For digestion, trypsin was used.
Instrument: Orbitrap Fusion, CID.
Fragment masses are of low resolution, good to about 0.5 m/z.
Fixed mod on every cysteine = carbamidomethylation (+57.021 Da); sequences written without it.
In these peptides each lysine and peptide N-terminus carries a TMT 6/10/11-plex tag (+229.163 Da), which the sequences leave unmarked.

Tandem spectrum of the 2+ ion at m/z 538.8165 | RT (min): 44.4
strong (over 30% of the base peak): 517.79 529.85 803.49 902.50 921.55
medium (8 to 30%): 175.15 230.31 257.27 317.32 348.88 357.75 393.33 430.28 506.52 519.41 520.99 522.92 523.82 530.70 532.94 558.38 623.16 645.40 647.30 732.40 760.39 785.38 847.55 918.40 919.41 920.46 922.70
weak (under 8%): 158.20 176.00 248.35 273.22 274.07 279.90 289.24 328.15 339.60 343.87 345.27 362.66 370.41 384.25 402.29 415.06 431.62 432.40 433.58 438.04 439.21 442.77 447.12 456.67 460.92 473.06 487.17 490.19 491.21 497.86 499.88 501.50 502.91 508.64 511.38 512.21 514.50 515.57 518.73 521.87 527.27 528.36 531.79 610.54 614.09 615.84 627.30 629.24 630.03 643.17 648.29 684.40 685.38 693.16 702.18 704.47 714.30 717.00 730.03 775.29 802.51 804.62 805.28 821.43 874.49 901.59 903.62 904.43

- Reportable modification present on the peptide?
  The answer is no.

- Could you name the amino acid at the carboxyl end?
  R = arginine.

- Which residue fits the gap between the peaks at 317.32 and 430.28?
  For a gap of 112.96, the match is leucine or isoleucine (L/I), with residue mass 113.08.

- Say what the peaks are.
  y1 +R = 175.15, y3 +AV = 345.27, y5 +SS = 519.41, y6 +Q = 647.30, y7 +L = 760.39, b1 +S = 317.32, b2 +L = 430.28, b3 +Q = 558.38, b4 +S = 645.40, b5 +S = 732.40, b6 +A = 803.49, b7 +V = 902.50, b6-H2O = 785.38, a1 = 289.24, a2 = 402.29, prec-H2O++ = 529.85, y6 iso1 = 648.29, b6 iso1 = 804.62, b7 iso1 = 903.62

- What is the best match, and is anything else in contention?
  SLQSSAVR - high

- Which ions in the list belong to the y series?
  y1, y3, y5, y6 and y7.